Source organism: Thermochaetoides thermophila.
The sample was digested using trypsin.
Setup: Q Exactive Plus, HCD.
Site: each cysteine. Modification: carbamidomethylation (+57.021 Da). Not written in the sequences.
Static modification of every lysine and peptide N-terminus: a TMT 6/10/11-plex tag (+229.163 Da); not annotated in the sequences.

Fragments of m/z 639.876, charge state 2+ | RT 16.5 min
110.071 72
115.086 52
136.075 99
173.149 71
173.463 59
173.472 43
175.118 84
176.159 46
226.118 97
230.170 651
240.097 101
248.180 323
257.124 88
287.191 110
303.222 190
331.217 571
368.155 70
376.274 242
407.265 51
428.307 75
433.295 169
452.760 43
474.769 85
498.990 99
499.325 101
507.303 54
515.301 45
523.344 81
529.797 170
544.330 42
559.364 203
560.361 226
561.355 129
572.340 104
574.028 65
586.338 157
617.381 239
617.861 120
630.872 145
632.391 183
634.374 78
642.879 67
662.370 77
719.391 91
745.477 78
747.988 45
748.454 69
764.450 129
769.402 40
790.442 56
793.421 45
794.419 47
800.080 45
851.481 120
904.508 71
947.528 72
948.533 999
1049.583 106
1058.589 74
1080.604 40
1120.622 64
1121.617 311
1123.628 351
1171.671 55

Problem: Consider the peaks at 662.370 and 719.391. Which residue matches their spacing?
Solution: Peak-to-peak difference 57.021; matches glycine (G), residue mass 57.021.

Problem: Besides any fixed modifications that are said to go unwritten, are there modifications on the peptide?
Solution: The answer is no.

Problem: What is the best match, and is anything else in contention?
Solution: TPSFGPSK [very high, 99%]

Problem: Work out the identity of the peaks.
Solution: y_7 at 948.533; tag ion at 230.170; b_1 at 331.217; y_1 at 376.274; y_4 at 617.381; y_3 at 560.361; a_1 at 303.222; p-H2O^2+ at 630.872; y_5 at 764.450; y_6 at 851.481; b_5 at 719.391; y_7^2+ at 474.769; a_4 at 634.374; b_4 at 662.370; b_3 at 515.301

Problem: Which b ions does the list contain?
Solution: b1, b3, b4 and b5.

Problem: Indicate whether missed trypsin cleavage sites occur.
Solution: No site was missed.